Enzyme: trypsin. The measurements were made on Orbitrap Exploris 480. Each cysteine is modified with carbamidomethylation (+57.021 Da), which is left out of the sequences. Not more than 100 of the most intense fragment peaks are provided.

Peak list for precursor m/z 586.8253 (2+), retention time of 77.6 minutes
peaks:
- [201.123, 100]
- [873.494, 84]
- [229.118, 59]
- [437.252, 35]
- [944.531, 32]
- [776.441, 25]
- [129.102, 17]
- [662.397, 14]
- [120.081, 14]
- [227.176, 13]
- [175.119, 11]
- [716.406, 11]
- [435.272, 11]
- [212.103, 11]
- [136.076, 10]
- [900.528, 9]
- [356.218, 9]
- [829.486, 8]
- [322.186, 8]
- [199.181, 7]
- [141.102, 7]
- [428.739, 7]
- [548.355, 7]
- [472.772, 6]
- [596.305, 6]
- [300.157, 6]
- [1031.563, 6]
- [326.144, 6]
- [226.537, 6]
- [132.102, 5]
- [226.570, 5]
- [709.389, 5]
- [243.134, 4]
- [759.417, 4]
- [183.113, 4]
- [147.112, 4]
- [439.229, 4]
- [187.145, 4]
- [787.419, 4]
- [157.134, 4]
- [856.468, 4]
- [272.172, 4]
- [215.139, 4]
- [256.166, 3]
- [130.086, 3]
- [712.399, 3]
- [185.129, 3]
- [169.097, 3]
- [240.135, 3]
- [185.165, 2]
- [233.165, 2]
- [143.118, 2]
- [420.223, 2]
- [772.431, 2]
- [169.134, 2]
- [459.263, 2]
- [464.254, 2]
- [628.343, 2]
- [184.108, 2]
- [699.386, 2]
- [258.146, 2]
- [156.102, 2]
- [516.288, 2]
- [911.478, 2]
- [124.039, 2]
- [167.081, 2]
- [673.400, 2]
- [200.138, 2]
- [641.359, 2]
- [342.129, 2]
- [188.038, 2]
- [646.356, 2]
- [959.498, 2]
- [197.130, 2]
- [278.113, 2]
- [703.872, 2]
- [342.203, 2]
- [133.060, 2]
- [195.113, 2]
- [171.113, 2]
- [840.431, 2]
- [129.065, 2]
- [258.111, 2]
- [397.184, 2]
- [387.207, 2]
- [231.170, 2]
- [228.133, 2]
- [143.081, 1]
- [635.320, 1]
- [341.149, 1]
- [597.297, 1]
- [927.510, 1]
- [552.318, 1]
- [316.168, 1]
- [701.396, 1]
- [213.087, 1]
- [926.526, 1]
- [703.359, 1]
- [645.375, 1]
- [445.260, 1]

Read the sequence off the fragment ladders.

The precursor at m/z 586.8253 with charge 2+ has a neutral mass of 1171.636 Da.

Series: y; read from: C-terminus; start: water plus a proton (19.018):
y1 175.119: +156.101 = R
y2 322.186: +147.067 = F
y3 435.272: +113.086 = L/I
y4 548.355: +113.083 = L/I
y5 662.397: +114.042 = N
y6 776.441: +114.044 = N
y7 873.494: +97.053 = P
y8 944.531: +71.037 = A
The last y ion falls 228.11 short of MH+, which corresponds to a gap consistent with D + L/I, or E + V, or M + P

b ions read from the N-terminal end; the starting point is a proton (1.007):
b2 229.118: +228.111 = a gap consistent with D + L/I, or E + V, or M + P
b3 300.157: +71.039 = A

Partial sequence: [228.111 Da]APNNLLFR. L = Leu or Ile.

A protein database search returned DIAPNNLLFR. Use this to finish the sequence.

DI weighs 228.111, for the gap of 228.111.
Calculated mass 1171.635 Da; observed 1171.636 Da.

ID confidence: 99%
Interpreted peaks:
120.081 Imm-F
141.102 internal AP-28
157.134 internal IA-28
169.097 internal AP
175.119 y1
184.108 internal PN-28
185.129 internal IA
199.181 internal LL-28
200.138 internal NL-28
201.123 a2
212.103 internal PN
227.176 internal LL
228.133 internal NL
229.118 b2
300.157 b3
322.186 y2
326.144 internal PNN
397.184 internal APNN
428.739 y7-17^2+
435.272 y3
437.252 y7^2+
439.229 internal PNNL
464.254 y8-17^2+
472.772 y8^2+
548.355 y4
552.318 internal PNNLL
645.375 y5-17
662.397 y5
699.386 internal PNNLLF
759.417 y6-17
776.441 y6
856.468 y7-17
873.494 y7
927.510 y8-17
944.531 y8